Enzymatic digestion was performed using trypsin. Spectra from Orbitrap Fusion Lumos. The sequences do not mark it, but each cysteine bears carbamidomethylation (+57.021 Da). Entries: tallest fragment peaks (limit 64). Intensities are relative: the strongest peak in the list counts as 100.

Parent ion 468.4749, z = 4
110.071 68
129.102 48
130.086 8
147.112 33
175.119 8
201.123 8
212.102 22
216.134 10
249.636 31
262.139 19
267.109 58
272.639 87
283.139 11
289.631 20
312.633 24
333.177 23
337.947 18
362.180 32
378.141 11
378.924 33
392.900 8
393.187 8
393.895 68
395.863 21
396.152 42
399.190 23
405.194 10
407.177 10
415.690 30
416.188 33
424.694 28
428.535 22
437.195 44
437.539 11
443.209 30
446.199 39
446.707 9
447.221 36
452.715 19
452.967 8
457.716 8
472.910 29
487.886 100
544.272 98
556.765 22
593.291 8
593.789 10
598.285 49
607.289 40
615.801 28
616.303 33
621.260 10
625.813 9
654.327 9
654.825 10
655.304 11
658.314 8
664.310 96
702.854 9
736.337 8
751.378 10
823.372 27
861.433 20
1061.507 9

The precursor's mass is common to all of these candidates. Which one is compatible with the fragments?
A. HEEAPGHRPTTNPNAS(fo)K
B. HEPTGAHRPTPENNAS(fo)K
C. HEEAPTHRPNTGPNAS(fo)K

HEEAPGHRPTTNPNAS(fo)K (A). Series b and y, matched ions: 19 for A, 7 for B and 12 for C.

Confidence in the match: 90%
Fragment assignments: 110.071 (imm. H) | 129.102 (y1-18) | 130.086 (y1-17) | 147.112 (y1) | 212.102 (NP internal) | 262.139 (y2) | 267.109 (b2) | 272.639 (y5^2) | 283.139 (PNA internal) | 333.177 (y3) | 378.141 (b3-18) | 396.152 (b3) | 405.194 (b11^3) | 443.209 (b12^3) | 447.221 (y4) | 457.716 (b8^2) | 544.272 (y5) | 556.765 (b10^2) | 598.285 (b11-18^2) | 607.289 (b11^2) | 621.260 (b6) | 625.813 (y11^2) | 654.327 (y12^2) | 654.825 (y12^2+i) | 655.304 (b12-18^2) | 658.314 (y6) | 664.310 (b12^2) | 702.854 (y13^2)